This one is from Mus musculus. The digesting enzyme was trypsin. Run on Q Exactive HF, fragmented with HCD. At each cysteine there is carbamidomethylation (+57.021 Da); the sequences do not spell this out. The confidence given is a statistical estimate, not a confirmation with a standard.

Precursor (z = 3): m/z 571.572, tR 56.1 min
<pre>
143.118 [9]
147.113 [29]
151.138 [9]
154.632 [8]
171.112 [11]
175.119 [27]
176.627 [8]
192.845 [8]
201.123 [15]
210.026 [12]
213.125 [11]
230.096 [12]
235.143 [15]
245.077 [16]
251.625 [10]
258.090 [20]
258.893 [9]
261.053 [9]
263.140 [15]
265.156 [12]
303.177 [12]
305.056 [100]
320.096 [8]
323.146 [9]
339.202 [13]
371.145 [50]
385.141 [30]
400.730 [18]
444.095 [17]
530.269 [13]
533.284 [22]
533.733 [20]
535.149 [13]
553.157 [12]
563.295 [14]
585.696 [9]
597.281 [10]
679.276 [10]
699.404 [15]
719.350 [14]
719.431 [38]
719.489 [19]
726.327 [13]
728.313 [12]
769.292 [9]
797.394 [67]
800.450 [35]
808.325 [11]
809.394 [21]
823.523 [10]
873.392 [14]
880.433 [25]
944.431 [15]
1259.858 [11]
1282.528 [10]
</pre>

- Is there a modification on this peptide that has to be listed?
  Yep: oxidation on M11.

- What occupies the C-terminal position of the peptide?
  R, that is, arginine.

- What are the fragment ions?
  385.141 [b6^2+], 175.119 [y1], 880.433 [y7-64], 533.284 [y4-64], 809.394 [y6-64], 258.090 [b2], 944.431 [y7], 873.392 [y6], 726.327 [y5], 230.096 [a2], 303.177 [y2], 728.313 [y11^2+], 808.325 [y12^2+], 597.281 [y4]

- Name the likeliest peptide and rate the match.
  PCVDCHAFEFM(ox)QR
Assignment confidence: 99%

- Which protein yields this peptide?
  NELL2-interacting cell ontogeny regulator 1 (Nicol1, Q3UR78), residues 42 to 54.

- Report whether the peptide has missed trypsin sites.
  No.

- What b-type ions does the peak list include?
  b2 and b6.